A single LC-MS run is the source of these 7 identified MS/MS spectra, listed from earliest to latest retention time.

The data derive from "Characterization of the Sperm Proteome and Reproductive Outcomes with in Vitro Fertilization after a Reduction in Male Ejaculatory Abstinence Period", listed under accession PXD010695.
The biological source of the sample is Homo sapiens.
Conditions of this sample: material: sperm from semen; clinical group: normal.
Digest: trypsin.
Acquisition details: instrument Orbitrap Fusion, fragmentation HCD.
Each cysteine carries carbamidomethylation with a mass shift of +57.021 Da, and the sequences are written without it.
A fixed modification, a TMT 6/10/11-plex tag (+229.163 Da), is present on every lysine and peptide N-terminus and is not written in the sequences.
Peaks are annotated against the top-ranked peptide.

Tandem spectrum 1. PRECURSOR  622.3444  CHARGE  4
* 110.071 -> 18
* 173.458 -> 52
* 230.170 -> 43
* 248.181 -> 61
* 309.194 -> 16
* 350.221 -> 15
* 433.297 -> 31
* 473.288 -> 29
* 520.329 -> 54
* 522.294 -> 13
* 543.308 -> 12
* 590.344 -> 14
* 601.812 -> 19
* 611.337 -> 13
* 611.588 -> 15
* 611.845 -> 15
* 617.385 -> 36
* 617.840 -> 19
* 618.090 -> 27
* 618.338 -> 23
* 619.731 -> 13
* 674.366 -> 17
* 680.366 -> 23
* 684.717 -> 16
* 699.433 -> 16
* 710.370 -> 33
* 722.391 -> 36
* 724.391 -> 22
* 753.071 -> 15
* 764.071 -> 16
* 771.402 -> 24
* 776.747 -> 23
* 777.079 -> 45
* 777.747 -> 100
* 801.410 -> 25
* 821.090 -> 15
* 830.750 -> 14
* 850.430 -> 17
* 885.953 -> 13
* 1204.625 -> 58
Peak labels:
intact tag 230.17
y_4-17^2 350.22
y_7^2 473.29
b_9^2 522.29
precursor-18^4 617.84
precursor-17^4 618.09
precursor-17^4 M+1 618.34
b_5 674.37
y_4-17 699.43
y_12^2 722.39
b_14^2 771.40
b_16^2 850.43
b_17^2 885.95
Suggested sequence: SAQSAAAARPQGSEGTAPSRK
Reliability: probable
Other possibilities: nothing close
Elemental formula: C97[13C]8H178N32[15N]2O35
Protein match: Isoform 24 of CKLF-like MARVEL transmembrane domain-containing protein 1 (CMTM1, Q8IZ96-17)
Position in protein: 60-80
Observed mass: 2485.348 Da
Order not shown by the fragments: S1-A5, A6-R9, P10-E14, G15-T16, P18-K21

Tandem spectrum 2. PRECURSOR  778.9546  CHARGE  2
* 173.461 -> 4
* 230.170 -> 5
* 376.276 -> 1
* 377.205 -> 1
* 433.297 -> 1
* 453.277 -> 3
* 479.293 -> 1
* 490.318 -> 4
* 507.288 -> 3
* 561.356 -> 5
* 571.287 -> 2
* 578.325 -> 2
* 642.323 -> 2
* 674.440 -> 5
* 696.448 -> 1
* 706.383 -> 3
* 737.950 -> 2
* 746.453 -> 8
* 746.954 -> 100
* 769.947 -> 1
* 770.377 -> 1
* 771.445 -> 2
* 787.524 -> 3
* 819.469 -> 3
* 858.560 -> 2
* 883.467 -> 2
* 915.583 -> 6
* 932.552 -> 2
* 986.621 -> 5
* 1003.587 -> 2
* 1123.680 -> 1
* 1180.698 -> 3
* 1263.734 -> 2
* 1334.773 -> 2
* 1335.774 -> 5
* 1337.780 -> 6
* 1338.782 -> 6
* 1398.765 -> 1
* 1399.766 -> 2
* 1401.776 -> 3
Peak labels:
intact tag 230.17
y_1 376.28
b_1 377.21
y_2 433.30
y_3 490.32
b_3-64 507.29
y_4 561.36
b_3 571.29
b_4-64 578.33
b_4 642.32
y_5 674.44
b_6-64 706.38
precursor-64^2 746.95
precursor-18^2 769.95
b_6 770.38
y_6 787.52
b_7-64 819.47
y_7 858.56
b_7 883.47
y_8 915.58
b_8-64 932.55
y_9 986.62
b_9-64 1003.59
y_10 1123.68
y_11 1180.70
Suggested sequence: M(+15.99)GHAGAIIAGGK
Reliability: secure
Other possibilities: nothing close
Elemental formula: C62[13C]8H119N17[15N]2O18S
Protein match: Succinate--CoA ligase [ADP/GDP-forming] subunit alpha, mitochondrial (SUCLG1, P53597)
Position in protein: 297-308
Observed mass: 1555.895 Da
Order not shown by the fragments: none

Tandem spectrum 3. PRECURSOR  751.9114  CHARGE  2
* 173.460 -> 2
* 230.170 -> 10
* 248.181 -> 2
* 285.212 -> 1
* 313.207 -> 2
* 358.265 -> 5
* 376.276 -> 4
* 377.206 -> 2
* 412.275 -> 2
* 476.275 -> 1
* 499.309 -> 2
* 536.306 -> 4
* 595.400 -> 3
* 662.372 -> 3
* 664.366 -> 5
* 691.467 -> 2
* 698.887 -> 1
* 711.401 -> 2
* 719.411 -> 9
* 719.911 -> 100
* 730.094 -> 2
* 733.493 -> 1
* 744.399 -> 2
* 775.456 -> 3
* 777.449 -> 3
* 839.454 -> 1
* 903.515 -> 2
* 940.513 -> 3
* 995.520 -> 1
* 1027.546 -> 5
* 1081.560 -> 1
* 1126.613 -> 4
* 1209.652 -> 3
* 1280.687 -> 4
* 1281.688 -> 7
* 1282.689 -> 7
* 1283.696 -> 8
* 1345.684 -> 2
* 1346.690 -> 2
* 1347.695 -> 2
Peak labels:
intact tag 230.17
y_1-18 358.27
y_1 376.28
b_1 377.21
b_2-64 412.28
b_2 476.28
b_3-64 499.31
y_2 536.31
b_4-64 662.37
y_3 664.37
precursor-64^2 719.91
b_5-64 775.46
y_4 777.45
b_5 839.45
b_6-64 903.52
y_5 940.51
y_6 1027.55
y_7 1126.61
Suggested sequence: M(+15.99)VSYIQCK
Reliability: probable
Other possibilities: nothing close
Elemental formula: C60[13C]8H113N13[15N]2O18S2
Protein match: Ubiquitin carboxyl-terminal hydrolase 7 (USP7, Q93009)
Position in protein: 328-335
Observed mass: 1501.808 Da
Order not shown by the fragments: none

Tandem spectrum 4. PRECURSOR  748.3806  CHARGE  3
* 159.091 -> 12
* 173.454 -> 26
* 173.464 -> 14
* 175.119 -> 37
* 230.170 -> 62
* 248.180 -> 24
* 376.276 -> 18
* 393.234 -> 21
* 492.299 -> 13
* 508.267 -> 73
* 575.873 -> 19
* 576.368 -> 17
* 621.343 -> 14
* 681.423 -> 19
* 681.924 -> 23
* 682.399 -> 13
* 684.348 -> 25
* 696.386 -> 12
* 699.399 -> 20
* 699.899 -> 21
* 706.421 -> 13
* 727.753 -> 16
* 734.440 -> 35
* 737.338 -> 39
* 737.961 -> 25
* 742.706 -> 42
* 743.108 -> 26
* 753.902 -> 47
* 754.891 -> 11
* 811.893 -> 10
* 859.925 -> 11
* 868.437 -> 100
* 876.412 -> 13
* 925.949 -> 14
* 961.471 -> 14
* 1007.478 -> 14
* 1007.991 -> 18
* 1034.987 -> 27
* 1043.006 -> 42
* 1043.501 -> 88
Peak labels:
imm(W) 159.09
y_1 175.12
intact tag 230.17
b_1 393.23
b_2 492.30
y_3 508.27
b_3 621.34
b_8^2 696.39
y_5 737.34
precursor-17^3 742.71
b_9^2 753.90
y_11^2 811.89
b_11-17^2 859.93
b_11^2 868.44
y_12^2 876.41
y_13^2 925.95
b_12^2 961.47
Suggested sequence: YVENNKNADNDWFR
Reliability: secure
Other possibilities: nothing close
Elemental formula: C94[13C]8H149N25[15N]2O30
Protein match: Ubiquitin-fold modifier-conjugating enzyme 1 (UFC1, Q9Y3C8)
Position in protein: 42-55
Observed mass: 2242.120 Da
Order not shown by the fragments: N4-A8, N10-D11

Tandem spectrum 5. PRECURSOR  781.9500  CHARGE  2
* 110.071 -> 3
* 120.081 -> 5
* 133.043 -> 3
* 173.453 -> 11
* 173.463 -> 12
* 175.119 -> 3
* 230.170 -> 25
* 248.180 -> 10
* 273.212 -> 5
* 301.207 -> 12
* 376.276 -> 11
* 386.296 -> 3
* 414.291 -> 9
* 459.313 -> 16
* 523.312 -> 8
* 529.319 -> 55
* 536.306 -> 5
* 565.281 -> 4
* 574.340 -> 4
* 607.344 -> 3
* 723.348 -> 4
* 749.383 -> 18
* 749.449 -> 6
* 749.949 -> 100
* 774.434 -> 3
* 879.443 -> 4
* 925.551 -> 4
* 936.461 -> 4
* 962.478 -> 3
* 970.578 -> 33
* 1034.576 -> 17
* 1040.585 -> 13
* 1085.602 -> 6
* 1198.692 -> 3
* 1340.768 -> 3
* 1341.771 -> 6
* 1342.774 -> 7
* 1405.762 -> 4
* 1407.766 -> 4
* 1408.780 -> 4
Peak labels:
intact tag 230.17
a_1 273.21
b_1 301.21
y_1 376.28
a_2 386.30
b_2 414.29
y_2-64 459.31
y_2 523.31
b_3 529.32
y_3-64 574.34
precursor-64^2 749.95
b_7 925.55
y_7-64 970.58
y_7 1034.58
b_8 1040.59
y_8-64 1085.60
y_9-64 1198.69
Suggested sequence: AIDPSLVDM(+15.99)K
Reliability: secure
Other possibilities: nothing close
Elemental formula: C63[13C]8H121N13[15N]2O21S
Protein match: Calmin (CLMN, Q96JQ2)
Position in protein: 227-236
Observed mass: 1561.885 Da
Order not shown by the fragments: P4-V7

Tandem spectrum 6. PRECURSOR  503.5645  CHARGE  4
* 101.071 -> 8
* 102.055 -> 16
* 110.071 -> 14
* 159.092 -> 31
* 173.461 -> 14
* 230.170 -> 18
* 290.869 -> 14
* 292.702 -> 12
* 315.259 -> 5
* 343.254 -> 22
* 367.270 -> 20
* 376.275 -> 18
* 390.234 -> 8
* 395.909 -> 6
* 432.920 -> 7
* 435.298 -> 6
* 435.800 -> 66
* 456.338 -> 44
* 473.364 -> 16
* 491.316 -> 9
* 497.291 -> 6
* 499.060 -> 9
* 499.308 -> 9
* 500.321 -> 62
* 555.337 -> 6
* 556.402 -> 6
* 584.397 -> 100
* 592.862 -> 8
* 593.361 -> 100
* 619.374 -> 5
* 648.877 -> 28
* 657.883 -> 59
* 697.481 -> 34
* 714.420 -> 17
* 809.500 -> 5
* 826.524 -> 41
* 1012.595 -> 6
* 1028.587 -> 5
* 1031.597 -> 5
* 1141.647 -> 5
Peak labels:
imm(Q) 101.07
imm(E) 102.06
imm(H) 110.07
imm(W) 159.09
intact tag 230.17
y_3^3 290.87
a_1 315.26
b_1 343.25
y_2^2 367.27
y_1 376.28
y_5^3 395.91
y_3^2 435.80
b_2 456.34
y_4-18^2 491.32
precursor-18^4 499.06
precursor-17^4 499.31
y_4^2 500.32
a_3 556.40
b_3 584.40
y_5^2 593.36
y_6-18^2 648.88
y_6^2 657.88
b_4 697.48
y_7^2 714.42
b_5-17 809.50
b_5 826.52
b_6 1012.60
b_7 1141.65
Suggested sequence: ILQIEWEHKK
Reliability: secure
Other possibilities: nothing close
Elemental formula: C86[13C]12H158N19[15N]3O22
Protein match: Cilia- and flagella-associated protein 43 (CFAP43, Q8NDM7)
Position in protein: 1497-1506
Observed mass: 2010.229 Da
Order not shown by the fragments: none

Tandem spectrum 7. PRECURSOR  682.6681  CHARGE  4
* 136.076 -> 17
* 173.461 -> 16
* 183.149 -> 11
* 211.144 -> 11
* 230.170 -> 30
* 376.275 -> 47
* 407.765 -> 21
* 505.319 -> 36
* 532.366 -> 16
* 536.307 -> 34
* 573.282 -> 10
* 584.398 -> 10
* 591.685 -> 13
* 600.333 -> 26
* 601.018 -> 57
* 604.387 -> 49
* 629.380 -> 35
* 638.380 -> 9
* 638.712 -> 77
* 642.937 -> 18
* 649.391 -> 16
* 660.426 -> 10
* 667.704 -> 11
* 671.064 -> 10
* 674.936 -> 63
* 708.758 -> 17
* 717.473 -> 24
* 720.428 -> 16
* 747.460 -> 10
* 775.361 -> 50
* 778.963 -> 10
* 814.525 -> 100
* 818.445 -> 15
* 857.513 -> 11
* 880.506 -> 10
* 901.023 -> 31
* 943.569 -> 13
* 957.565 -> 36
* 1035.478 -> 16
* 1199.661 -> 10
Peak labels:
int(IP-28) 183.15
int(IP) 211.14
intact tag 230.17
y_1 376.28
y_5^2 407.77
y_2 505.32
b_8^2 600.33
b_11^3 601.02
y_3 604.39
b_12^3 638.71
b_13^3 671.06
b_14^3 708.76
y_4 717.47
b_9^2 778.96
y_5 814.53
b_11^2 901.02
b_12^2 957.57
b_8 1199.66
Suggested sequence: LRNELQTDKPFIPLVEK
Reliability: secure
Other possibilities: nothing close
Elemental formula: C117[13C]12H214N27[15N]3O33
Protein match: Damage-control phosphatase ARMT1 (ARMT1, Q9H993)
Position in protein: 65-81
Observed mass: 2726.643 Da
Order not shown by the fragments: L1-D8, P10-F11
Looks chimeric with: DNNMAPYYEALCK (3+, m/z 683.01): y_2 536.31, b_3 573.28, y_3 649.39, y_4 720.43, b_5 775.36, b_7 1035.48